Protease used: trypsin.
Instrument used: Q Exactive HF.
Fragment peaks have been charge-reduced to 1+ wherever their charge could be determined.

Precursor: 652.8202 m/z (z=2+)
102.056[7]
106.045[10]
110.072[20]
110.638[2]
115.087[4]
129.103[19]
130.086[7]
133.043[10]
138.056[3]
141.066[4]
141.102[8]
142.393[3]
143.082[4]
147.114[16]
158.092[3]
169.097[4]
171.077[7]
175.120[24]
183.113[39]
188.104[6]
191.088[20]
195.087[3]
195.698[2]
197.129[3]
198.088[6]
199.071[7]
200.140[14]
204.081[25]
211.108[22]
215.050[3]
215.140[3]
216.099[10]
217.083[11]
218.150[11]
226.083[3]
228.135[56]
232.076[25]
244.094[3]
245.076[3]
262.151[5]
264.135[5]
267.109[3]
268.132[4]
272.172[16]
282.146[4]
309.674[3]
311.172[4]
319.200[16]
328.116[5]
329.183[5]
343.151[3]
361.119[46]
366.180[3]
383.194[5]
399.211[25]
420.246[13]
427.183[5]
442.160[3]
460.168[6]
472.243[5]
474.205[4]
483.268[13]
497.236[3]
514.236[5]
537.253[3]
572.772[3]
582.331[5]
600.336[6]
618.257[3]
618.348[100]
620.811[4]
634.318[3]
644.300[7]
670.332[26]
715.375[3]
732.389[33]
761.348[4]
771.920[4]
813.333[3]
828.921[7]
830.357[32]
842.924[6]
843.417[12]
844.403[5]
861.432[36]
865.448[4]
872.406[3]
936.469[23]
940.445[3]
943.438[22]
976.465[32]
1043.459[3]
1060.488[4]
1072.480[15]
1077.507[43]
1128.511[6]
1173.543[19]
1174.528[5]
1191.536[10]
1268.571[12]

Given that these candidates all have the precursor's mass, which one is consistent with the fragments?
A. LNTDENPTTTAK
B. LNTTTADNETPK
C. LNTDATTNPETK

A. Matched ions (b and y): 12 for A, 6 for B and 7 for C.

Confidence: high, 99%
Fragment annotation:
- E immonium, 102.06
- y1-18, 129.10
- y1-17, 130.09
- y1, 147.11
- internal-NT-28, 188.10
- internal-NT-18, 198.09
- internal-TD-18, 199.07
- a2, 200.14
- b2-17, 211.11
- internal-NT, 216.10
- internal-TD, 217.08
- y2, 218.15
- internal-EN-18, 226.08
- b2, 228.14
- internal-EN, 244.09
- internal-DE, 245.08
- y6^2, 309.67
- b3-18, 311.17
- y3, 319.20
- b3, 329.18
- y4, 420.25
- b4-17, 427.18
- internal-NTDE, 460.17
- internal-PTTTA, 472.24
- y6-18, 600.34
- y6, 618.35
- y7, 732.39
- y8-18, 843.42
- y8-17, 844.40
- y8, 861.43
- y9, 976.47
- y10-17, 1060.49
- y10, 1077.51
- y11-18, 1173.54
- y11-17, 1174.53